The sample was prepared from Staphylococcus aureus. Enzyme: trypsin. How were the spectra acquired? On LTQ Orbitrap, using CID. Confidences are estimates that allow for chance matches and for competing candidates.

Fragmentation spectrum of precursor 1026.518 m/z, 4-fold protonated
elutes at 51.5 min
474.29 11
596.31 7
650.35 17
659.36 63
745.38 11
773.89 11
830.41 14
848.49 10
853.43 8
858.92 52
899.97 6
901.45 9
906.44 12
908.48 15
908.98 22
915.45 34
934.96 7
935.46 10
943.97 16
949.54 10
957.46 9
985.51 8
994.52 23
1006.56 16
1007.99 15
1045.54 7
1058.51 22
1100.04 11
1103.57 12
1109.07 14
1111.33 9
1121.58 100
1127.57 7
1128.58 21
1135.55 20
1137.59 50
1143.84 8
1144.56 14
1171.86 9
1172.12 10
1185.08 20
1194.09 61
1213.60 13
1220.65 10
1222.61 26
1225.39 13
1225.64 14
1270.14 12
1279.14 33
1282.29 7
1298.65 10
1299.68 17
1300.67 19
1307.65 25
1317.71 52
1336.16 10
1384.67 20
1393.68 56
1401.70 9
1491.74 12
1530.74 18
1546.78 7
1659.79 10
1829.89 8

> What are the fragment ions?
474.29 y4, 650.35 y12-H2O 2+, 659.36 y12 2+, 745.38 y14 2+, 773.89 y15 2+, 848.49 y7, 858.92 b16 2+, 906.44 b17-H2O 2+, 908.48 y18 2+, 908.98 y18 2+ 13C, 915.45 b17 2+, 934.96 b18-H2O 2+, 935.46 b18-H2O 2+ 13C, 949.54 y8, 985.51 y20-H2O 2+, 994.52 y20 2+, 1006.56 y9, 1007.99 b19 2+, 1058.51 b20 2+, 1100.04 b21-H2O 2+, 1103.57 y10-H2O, 1109.07 y22 2+, 1121.58 y10, 1128.58 y23-H2O 2+, 1135.55 b22-H2O 2+, 1137.59 y23 2+, 1144.56 b22 2+, 1185.08 b23-H2O 2+, 1194.09 b23 2+, 1213.60 b24-H2O 2+, 1220.65 y11, 1270.14 b25-H2O 2+, 1279.14 b25 2+, 1298.65 b26-H2O 2+, 1307.65 b26 2+, 1317.71 y12, 1336.16 b27 2+, 1384.67 b13-NH3, 1393.68 b28 2+, 1401.70 b13, 1491.74 b30 2+, 1530.74 b14, 1546.78 y15, 1659.79 b15, 1829.89 b17

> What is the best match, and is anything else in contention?
SGTLTYEAVHQLTEEGIGQTTAVGIGGDPVN(+0.98)GTNFIDVLK
Confidence: 0.99
Runners-up: none close

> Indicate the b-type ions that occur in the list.
b13, b14, b15, b16, b17, b19, b20, b22, b23, b25, b26, b27, b28 and b30.

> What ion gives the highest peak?
The signal at m/z 1121.58 corresponds to y10, namely the last 10 residues (NGTNFIDVLK), charge 1+.